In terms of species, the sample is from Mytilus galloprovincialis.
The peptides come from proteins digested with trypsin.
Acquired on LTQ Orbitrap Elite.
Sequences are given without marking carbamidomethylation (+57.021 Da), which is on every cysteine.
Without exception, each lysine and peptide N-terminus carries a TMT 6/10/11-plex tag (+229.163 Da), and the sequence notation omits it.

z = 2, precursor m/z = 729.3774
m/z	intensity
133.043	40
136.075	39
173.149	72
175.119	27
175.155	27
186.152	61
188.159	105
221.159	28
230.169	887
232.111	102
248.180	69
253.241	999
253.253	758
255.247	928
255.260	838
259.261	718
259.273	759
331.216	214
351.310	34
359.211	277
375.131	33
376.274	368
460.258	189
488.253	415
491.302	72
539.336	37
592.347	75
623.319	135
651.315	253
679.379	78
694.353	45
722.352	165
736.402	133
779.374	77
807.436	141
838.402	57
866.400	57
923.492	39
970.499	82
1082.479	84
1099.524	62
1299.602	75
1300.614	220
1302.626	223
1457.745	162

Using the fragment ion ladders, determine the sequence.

A precursor at m/z 729.3774 with charge 2+ means a neutral mass of 1456.740 Da.

y ions: C-terminus first, starting mass water plus a proton (19.018):
y1 376.274: +357.256 = K(+229.16)
y2 491.302: +115.028 = D
y3 592.347: +101.045 = T
y4 679.379: +87.032 = S
y5 736.402: +57.023 = G
y6 807.436: +71.034 = A
y7 970.499: +163.063 = Y
Last y -> MH+ (whole peptide): 487.25 = perhaps E + E, after taking off the terminal +229.16

For the b series, read from the N-terminus and start from a proton (1.007):
b1 359.211: +358.204 = E with the terminal +229.16
b2 488.253: +129.042 = E
b3 651.315: +163.062 = Y
b4 722.352: +71.037 = A
b5 779.374: +57.022 = G
b6 866.400: +87.026 = S
b8 1082.479: +216.079 = maybe D + T, or E + S; order not shown
From: last b ion; to: whole peptide (MH+ - H2O); difference: 357.26 = K(+229.16)

The match is the peptide EEYAGSTDK. Its calculated mass is 1456.745 Da.

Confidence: almost certain
Labelled peaks:
136.075: Y immonium
230.169: whole tag
331.216: a1
359.211: b1
376.274: y1
460.258: a2
488.253: b2
491.302: y2
592.347: y3
623.319: a3
651.315: b3
679.379: y4
694.353: a4
722.352: b4
736.402: y5
779.374: b5
807.436: y6
866.400: b6
970.499: y7
1082.479: b8
1457.745: precursor